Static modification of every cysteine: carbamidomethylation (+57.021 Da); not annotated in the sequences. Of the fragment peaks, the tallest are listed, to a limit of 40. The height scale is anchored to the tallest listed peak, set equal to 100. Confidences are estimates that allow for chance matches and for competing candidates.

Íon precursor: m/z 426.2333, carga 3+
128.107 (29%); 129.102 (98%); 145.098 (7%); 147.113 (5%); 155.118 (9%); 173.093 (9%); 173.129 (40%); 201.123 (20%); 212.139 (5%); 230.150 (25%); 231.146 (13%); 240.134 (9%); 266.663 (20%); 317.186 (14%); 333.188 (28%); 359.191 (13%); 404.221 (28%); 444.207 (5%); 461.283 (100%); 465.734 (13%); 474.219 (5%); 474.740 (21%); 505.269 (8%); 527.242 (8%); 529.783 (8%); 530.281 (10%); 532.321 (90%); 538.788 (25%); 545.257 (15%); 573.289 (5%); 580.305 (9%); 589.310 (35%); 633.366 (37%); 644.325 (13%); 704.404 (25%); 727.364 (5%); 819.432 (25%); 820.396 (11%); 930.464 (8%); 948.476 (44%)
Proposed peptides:
1. VTKEDATAGTRK, almost certain
Modified residues: none | Elemental formula: C52H93N17O20 | Calculated mass: 1275.6783 Da | Precursor error: -0.2 ppm | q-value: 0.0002 | Species: Homo sapiens | Observed mass: 1275.678 Da | Order taken from the database: G9-R11
Peak labels:
128.107 (29%) n/a; 129.102 (98%) y1-H2O; 145.098 (7%) internal AT-CO; 147.113 (5%) y1; 155.118 (9%) n/a; 173.093 (9%) internal AT; 173.129 (40%) a2; 201.123 (20%) b2; 212.139 (5%) internal TK-H2O; 230.150 (25%) internal TK; 231.146 (13%) y4^2+; 240.134 (9%) n/a; 266.663 (20%) y5^2+; 317.186 (14%) y6^2+; 333.188 (28%) n/a; 359.191 (13%) internal TKE; 404.221 (28%) n/a; 444.207 (5%) internal KEDA; 461.283 (100%) y4; 465.734 (13%) y9-H2O^2+; 474.219 (5%) internal TKED; 474.740 (21%) y9^2+; 505.269 (8%) n/a; 527.242 (8%) n/a; 529.783 (8%) y10-H2O^2+; 530.281 (10%) y10-H2O^2+ isotope; 532.321 (90%) y5; 538.788 (25%) y10^2+; 545.257 (15%) n/a; 573.289 (5%) b5; 580.305 (9%) y11-H2O^2+; 589.310 (35%) y11^2+; 633.366 (37%) y6; 644.325 (13%) b6; 704.404 (25%) y7; 727.364 (5%) b7-H2O; 819.432 (25%) y8; 820.396 (11%) n/a; 930.464 (8%) y9-H2O; 948.476 (44%) y9

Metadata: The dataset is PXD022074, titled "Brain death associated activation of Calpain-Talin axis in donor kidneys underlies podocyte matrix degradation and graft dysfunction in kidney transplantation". The sample analysed here came from Homo sapiens. Sample details: run type: fraction series; material: kidney cortex biopsy, pooled; fraction: gel slice 12. Cleaved with trypsin. MS used: Q Exactive HF.